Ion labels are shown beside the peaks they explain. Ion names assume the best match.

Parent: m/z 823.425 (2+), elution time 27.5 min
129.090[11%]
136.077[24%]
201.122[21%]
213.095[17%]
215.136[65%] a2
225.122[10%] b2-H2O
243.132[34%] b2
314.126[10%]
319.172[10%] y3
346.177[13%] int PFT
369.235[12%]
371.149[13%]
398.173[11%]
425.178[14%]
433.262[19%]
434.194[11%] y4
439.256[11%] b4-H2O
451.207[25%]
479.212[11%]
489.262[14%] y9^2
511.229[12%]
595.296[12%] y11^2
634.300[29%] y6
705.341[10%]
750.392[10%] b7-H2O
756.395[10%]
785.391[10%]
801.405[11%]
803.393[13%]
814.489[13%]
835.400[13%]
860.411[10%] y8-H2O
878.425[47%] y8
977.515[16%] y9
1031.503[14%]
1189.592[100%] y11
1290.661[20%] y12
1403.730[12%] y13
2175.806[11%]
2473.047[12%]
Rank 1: EIITPDVPFTVDKDG
Est. probability: 99%
PTMs: none; Formula: C74H116N16O26; Monoisotopic mass: 1644.8247 Da; Explained intensity: 57%; Source protein: Calsyntenin-1 (CLSTN1, O94985); Location: 203-217; Protein's organism: Homo sapiens; Precursor neutral mass: 1644.835 Da; Order taken from the database: E1-I2, P5-D6, P8-F9, T10-V11, K13-G15

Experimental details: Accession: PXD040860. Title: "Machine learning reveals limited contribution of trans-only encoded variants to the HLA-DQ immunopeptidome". In terms of species, the sample is from Homo sapiens. The sample: run type: fraction series; strain: IHW09023; material: HLA-homozygous B lymphoblastoid cells; medium: RPMI with 15% fetal bovine serum and sodium pyruvate; extract: HLA-DQ-bound peptides (SPVL3 antibody affinity eluate); fraction: RP-HPLC fraction 22. The workflow contained no protease digestion step. For these measurements the instrument was TripleTOF 5600.